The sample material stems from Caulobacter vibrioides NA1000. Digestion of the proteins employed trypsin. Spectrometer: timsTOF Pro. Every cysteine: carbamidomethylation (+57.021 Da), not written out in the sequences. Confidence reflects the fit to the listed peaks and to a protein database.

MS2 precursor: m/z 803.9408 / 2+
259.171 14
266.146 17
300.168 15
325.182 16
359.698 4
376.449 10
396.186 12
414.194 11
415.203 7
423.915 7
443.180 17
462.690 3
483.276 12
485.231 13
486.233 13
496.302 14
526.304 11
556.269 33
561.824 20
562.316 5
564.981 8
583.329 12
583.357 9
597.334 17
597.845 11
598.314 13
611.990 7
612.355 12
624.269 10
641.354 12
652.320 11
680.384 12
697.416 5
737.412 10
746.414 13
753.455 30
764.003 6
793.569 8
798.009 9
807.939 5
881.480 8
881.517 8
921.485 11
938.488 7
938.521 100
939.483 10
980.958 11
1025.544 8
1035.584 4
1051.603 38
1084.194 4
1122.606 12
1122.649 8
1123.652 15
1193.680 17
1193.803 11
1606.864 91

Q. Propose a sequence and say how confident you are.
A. DNAIAALGQGLSHLAR [0.99]

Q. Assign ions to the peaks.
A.
938.521 y9
1606.864 prec
1051.603 y10
556.269 b6
561.824 y11²⁺
1193.680 y12
597.334 y12²⁺
496.302 y4
485.231 b5
746.414 y15²⁺
583.329 y5
396.186 b4-H2O
680.384 y14-H2O²⁺
526.304 y10²⁺
652.320 b7-NH3
414.194 b4
921.485 y9-NH3
737.412 y15-H2O²⁺
881.480 y8
1122.649 y11

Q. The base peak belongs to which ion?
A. At m/z 938.521: y9, corresponding to the last 9 residues (GQGLSHLAR), charge 1+.

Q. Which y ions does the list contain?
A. y4, y5, y8, y9, y10, y11, y12 and y15.